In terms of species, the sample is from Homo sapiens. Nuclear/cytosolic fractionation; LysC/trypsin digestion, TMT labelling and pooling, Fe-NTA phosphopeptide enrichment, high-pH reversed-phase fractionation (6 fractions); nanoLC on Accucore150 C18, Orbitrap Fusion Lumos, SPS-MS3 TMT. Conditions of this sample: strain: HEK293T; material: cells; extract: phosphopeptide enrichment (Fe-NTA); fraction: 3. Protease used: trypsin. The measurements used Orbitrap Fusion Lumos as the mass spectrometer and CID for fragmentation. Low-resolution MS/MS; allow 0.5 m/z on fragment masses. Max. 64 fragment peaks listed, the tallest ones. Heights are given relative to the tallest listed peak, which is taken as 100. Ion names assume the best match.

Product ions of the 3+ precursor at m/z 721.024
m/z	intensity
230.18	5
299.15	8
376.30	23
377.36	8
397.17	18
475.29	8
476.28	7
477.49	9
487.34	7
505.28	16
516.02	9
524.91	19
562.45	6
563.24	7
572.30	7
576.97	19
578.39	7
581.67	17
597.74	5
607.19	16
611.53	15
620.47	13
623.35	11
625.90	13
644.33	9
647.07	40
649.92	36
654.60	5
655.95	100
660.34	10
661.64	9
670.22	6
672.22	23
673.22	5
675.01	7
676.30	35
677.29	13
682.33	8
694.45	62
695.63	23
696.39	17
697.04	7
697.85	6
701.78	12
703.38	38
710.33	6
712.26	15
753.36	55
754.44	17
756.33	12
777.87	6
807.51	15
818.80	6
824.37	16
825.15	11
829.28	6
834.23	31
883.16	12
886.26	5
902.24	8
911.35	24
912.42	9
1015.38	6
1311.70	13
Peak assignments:
y7	753.36
y8	824.37
y9	911.35
y10 2+	524.91
y11 2+	581.67
y13 2+	694.45
y14 2+	777.87
y15 2+	834.23
y16 2+	883.16
b1	397.17
b3	607.19
b8 2+	625.90
y11-H2O 2+	572.30
b4-H3PO4	676.30
b6-H3PO4	902.24
b7-H3PO4	1015.38
b8-H3PO4 2+	576.97
b9-H3PO4 2+	620.47
b9-H2O 2+	660.34
b10-H3PO4 2+	655.95
b4-H3PO4 13C	677.29
y7 13C	754.44
y9 13C	912.42
Best hit: [TMT6plex]-S[Phospho]PIS[Phospho]PELHSAPLTPVAR
ID confidence: 99%
Alternatives: none found
Formula: C87[13C]4H152N23[15N]O32P2; Calculated mass: 2160.0584 Da; Matched intensity: 52%; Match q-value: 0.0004; From protein: KAT8 regulatory NSL complex subunit 1 (KANSL1, Q7Z3B3); Neutral mass: 2160.050 Da; Order not fixed by the main ion series: P5-E6, P11-R17